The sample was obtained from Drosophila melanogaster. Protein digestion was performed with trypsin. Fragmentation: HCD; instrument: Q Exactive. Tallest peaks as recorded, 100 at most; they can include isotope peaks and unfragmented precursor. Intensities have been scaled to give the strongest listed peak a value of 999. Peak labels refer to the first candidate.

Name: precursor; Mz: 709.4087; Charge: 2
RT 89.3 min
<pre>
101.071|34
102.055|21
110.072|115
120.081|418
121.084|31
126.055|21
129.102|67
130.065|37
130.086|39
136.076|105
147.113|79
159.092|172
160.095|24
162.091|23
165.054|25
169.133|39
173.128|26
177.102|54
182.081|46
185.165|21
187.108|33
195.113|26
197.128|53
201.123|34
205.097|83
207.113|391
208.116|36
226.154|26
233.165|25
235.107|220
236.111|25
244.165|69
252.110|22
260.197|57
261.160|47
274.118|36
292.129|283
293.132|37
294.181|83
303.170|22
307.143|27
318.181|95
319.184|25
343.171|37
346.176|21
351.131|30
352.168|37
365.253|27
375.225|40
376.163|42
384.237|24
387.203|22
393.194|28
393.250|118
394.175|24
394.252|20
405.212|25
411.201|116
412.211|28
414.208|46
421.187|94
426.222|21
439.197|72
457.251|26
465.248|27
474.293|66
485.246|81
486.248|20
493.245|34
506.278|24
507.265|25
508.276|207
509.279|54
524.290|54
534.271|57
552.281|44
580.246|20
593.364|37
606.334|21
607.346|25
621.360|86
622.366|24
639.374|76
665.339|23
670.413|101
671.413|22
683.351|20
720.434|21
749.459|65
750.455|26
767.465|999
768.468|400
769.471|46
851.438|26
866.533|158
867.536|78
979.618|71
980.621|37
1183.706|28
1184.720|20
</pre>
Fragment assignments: 147.113 (y1 +K), 260.197 (y2 +L), 375.225 (y3 +D), 474.293 (y4 +V), 670.413 (y6 +PV), 767.465 (y7 +P), 384.237 (y7^2+), 866.533 (y8 +V), 979.618 (y9 +L), 1183.706 (y11 +GF), 235.107 (b2 +SF), 292.129 (b3 +G), 439.197 (b4 +F), 552.281 (b5 +L), 129.102 (y1-H2O), 130.086 (y1-NH3), 749.459 (y7-H2O), 274.118 (b3-H2O), 421.187 (b4-H2O), 534.271 (b5-H2O), 207.113 (a2), 411.201 (a4), 524.290 (a5), 169.133 (VP-CO internal), 177.102 (FG-CO internal), 195.113 (PP internal), 197.128 (VP internal), 205.097 (FG internal), 233.165 (FL-CO internal), 261.160 (FL internal), 294.181 (VPP internal), 318.181 (GFL internal), 352.168 (FGF internal), 393.250 (VPPV internal), 465.248 (FGFL internal), 508.276 (PPVVD internal), 621.360 (PPVVDL internal), 120.081 (immonium F), 121.084 (immonium F iso1), 208.116 (a2 iso1), 236.111 (b2 iso1), 293.132 (b3 iso1), 319.184 (GFL internal iso1), 394.252 (VPPV internal iso1), 509.279 (PPVVD internal iso1), 622.366 (PPVVDL internal iso1), 671.413 (y6 iso1), 750.455 (y7-H2O iso1), 768.468 (y7 iso1), 769.471 (y7 iso2), 867.536 (y8 iso1), 980.621 (y9 iso1), 1184.720 (y11 iso1)
Proposed sequence: SFGFLVPPVVDLK - confident, 99%
Modified residues: none | Formula: C70H108N14O17 | Calculated monoisotopic mass: 1416.8017 Da | Precursor mass error: +0.8 ppm | Matched intensity: 76% | Bonds covered: 10 of 12 | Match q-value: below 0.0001 | From protein: Probable ATP-dependent RNA helicase pitchoune (pit, Q9VD51) | Observed mass: 1416.803 Da | Order taken from the database: S1-F2, P8-V9